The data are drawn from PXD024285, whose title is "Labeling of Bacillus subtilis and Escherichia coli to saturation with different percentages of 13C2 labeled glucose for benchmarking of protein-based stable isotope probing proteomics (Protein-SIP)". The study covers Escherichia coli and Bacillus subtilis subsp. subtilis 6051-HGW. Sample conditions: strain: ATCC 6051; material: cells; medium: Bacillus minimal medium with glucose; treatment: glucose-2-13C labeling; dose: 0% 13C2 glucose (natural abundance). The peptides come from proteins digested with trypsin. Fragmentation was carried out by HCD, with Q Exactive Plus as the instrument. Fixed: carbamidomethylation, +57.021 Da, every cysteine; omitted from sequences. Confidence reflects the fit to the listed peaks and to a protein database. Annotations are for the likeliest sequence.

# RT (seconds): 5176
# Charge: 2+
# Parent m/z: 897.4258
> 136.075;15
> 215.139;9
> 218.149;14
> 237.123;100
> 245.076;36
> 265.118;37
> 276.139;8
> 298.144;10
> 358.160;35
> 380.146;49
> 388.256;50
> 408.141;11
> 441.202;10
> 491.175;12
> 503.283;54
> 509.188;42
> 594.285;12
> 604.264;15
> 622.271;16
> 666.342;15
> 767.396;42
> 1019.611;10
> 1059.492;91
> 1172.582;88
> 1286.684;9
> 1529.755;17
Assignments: 136.075 Imm-Y | 218.149 y2+ | 237.123 a2+ | 245.076 DE internal | 265.118 b2+ | 358.160 DEI internal | 380.146 b3+ | 388.256 y4+ | 408.141 YDE internal | 491.175 b4-H2O+ | 503.283 y5+ | 509.188 b4+ | 604.264 b5-H2O+ | 622.271 b5+ | 666.342 y6+ | 767.396 y7+ | 1059.492 y9+ | 1172.582 y10+ | 1529.755 y13+
Match: TYDEILYETYN[+0.9840]GIAK (confidence 99%)
PTMs: deamidation on N11
Monoisotopic mass: 1792.8407 Da
Precursor mass error: -2.0 ppm
Explained intensity: 92%
Backbone bonds with an ion: 10 of 14
From protein: 1,4-dihydroxy-2-naphthoyl-CoA synthase (menB, P23966)
Location: 9-23
Protein's organism: Bacillus subtilis
Observed mass: 1792.837 Da
Residues whose order the peaks leave open: T1-Y2, Y7-E8, G12-I13, A14-K15